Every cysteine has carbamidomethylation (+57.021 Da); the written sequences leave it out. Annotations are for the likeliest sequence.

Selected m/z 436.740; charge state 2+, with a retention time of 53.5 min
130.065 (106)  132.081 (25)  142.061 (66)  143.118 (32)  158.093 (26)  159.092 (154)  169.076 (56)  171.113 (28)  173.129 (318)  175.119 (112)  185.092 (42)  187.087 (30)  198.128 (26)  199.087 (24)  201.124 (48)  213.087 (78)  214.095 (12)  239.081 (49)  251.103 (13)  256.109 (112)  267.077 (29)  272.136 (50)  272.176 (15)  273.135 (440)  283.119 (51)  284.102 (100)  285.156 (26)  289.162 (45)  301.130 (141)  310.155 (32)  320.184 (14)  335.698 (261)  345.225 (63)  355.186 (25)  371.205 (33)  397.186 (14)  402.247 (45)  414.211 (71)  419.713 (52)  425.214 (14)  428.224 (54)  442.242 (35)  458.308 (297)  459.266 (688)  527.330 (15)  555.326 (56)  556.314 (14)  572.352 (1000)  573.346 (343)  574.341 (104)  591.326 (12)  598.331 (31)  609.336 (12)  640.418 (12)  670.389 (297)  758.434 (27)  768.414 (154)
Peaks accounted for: 175.119 [y1+], 289.162 [y2+], 402.247 [y3+], 459.266 [y4+], 572.352 [y5+], 758.434 [y6+], 301.130 [b2+], 414.211 [b3+], 158.093 [y1-NH3+], 272.136 [y2-NH3+], 442.242 [y4-NH3+], 555.326 [y5-NH3+], 371.205 [y6-NH3++], 283.119 [b2-H2O+], 284.102 [b2-NH3+], 397.186 [b3-NH3+], 273.135 [a2+], 428.224 [precursor-NH3++], 143.118 [internal LG-CO], 171.113 [internal LG], 285.156 [internal GLN], 159.092 [imm W]
Ranked matches:
#1 NWLGLNR - near certain, 99%
Molecular formula: C39H61N13O10
Monoisotopic mass: 871.4664 Da
Explained intensity: 54%
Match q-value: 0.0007
Neutral mass: 871.465 Da
Order taken from the database: none

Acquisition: Enzyme: trypsin. Note that the data were acquired on Q Exactive with HCD fragmentation.